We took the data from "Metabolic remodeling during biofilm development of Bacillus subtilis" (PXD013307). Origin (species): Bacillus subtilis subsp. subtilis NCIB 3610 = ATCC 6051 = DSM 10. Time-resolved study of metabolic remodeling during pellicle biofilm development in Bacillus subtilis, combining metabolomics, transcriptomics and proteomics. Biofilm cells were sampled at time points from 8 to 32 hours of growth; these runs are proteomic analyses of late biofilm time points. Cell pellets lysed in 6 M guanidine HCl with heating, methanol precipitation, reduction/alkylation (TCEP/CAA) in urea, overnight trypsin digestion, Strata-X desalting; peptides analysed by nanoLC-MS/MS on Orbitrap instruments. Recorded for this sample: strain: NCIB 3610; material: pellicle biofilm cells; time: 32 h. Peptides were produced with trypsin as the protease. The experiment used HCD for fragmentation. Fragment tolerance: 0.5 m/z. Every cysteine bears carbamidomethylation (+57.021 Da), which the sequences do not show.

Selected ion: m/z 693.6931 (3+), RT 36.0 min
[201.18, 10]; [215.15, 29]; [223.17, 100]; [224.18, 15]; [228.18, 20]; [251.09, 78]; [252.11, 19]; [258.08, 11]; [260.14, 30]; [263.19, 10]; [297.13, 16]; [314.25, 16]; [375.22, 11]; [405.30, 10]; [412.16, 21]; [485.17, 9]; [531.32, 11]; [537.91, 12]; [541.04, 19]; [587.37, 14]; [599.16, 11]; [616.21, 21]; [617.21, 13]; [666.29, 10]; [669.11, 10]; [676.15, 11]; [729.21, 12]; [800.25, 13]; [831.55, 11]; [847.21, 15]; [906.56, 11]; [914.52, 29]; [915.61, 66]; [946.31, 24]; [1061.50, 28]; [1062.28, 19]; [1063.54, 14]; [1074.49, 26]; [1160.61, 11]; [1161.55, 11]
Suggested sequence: HLPAQDEQVFNAIK(but)NER
Confidence: likely
Peaks accounted for: 223.17 a2; 251.09 b2; 531.32 y8 2+; 599.16 y4-NH3; 616.21 y4; 676.15 b12 2+; 729.21 y5; 800.25 y6; 831.55 b14 2+; 914.52 y7; 1061.50 y8; 1160.61 y9